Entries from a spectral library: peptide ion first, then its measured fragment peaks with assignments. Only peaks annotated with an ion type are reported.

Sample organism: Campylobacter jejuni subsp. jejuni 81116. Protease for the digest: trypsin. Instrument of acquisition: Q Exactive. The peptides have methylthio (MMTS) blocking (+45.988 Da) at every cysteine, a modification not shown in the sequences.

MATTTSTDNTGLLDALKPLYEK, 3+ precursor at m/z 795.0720
[
  104.053	41.1 = immonium M
  136.076	25.0 = immonium Y
  147.110	28.4 = y(1)
  203.089	56.9 = b(2)
  258.142	15.8 = y(2)-18
  276.156	13.6 = y(2)
  304.131	20.1 = b(3)
  387.169	11.2 = b(4)-18
  439.216	21.1 = y(3)
  503.247	9.9 = PLYE internal
  631.345	9.2 = y(5)-18
  649.355	100.0 = y(5)
  680.402	11.1 = y(12)^2+
  730.917	9.4 = y(13)^2+
  777.453	29.1 = y(6)
  787.944	11.3 = y(14)^2+
  845.463	11.8 = y(15)^2+
  890.540	12.4 = y(7)
  895.981	13.4 = y(16)^2+
  939.494	25.4 = y(17)^2+
  961.574	21.4 = y(8)
  990.021	21.2 = y(18)^2+
  1040.533	9.5 = y(19)^2+
  1076.600	39.6 = y(9)
  1189.683	31.9 = y(10)
  1359.795	23.6 = y(12)
]
Est. probability: 99%

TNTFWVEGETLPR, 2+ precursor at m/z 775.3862
[
  120.081	76.3 = immonium F
  159.092	57.2 = immonium W
  216.098	60.9 = b(2)
  221.127	8.3 = TF-28 internal
  249.124	9.9 = TF internal
  446.198	11.3 = b(4)-18
  672.367	49.8 = y(6)
  783.395	8.5 = y(7)-18
  801.410	71.0 = y(7)
  900.479	83.6 = y(8)
  1086.558	100.0 = y(9)
  1233.627	32.8 = y(10)
  1334.671	16.6 = y(11)
]
Est. probability: 99%

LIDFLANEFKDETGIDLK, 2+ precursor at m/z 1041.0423
[
  120.081	100.0 = immonium F
  147.113	60.0 = y(1)
  260.195	48.9 = y(2)
  342.204	74.3 = b(3)
  376.187	44.1 = IDF internal
  489.270	36.1 = b(4)
  545.330	13.3 = y(5)
  646.374	14.9 = y(6)
  775.411	17.5 = y(7)
  890.445	20.4 = y(8)
  1018.523	25.8 = y(9)
  1165.585	28.8 = y(10)
  1408.681	40.1 = y(12)
  1479.724	62.9 = y(13)
  1592.799	17.1 = y(14)
]
Est. probability: 99%

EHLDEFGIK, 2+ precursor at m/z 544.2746
[
  102.055	11.2 = a(1)
  110.072	87.6 = immonium H
  120.081	40.4 = immonium F
  129.101	100.0 = y(1)-18
  147.112	49.3 = y(1)
  260.195	8.9 = y(2)
  267.109	30.1 = b(2)
  317.218	10.6 = y(3)
  449.167	7.3 = DEFG internal
  477.209	9.8 = b(4)-18
  479.753	14.1 = y(8)^2+
  535.267	6.9 = parent-18^2+
  606.252	7.0 = b(5)-18
  708.357	16.6 = y(6)
  821.439	24.7 = y(7)
]
Est. probability: 99%

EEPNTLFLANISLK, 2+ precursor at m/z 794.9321
[
  102.055	24.5 = a(1)
  120.081	81.2 = immonium F
  231.099	34.7 = a(2)
  241.082	15.4 = b(2)-18
  295.141	43.4 = PNT-18 internal
  313.151	54.5 = PNT internal
  341.146	11.9 = EPN internal
  347.229	28.2 = y(3)
  426.233	10.9 = PNTL internal
  460.313	12.5 = y(4)
  574.355	18.1 = y(5)
  645.392	43.2 = y(6)
  656.880	22.8 = y(12)-18^2+
  665.890	18.4 = y(12)^2+
  758.479	50.6 = y(7)
  905.549	100.0 = y(8)
  1018.626	35.7 = y(9)
  1119.684	37.3 = y(10)
  1330.767	17.2 = y(12)
]
Est. probability: 99%

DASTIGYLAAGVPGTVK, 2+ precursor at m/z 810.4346
[
  136.076	38.9 = immonium Y
  147.110	20.5 = y(1)
  355.196	8.5 = VPGT internal
  357.141	32.3 = b(4)-18
  375.150	5.8 = b(4)
  470.225	10.6 = b(5)-18
  483.288	9.0 = y(5)-18
  501.303	100.0 = y(5)
  600.376	5.2 = y(6)
  657.394	22.1 = y(7)
  728.428	25.3 = y(8)
  799.466	36.3 = y(9)
  912.548	25.7 = y(10)
  945.473	4.5 = b(10)-18
  1075.613	12.3 = y(11)
  1132.637	49.0 = y(12)
  1245.720	6.7 = y(13)
]
Est. probability: 99%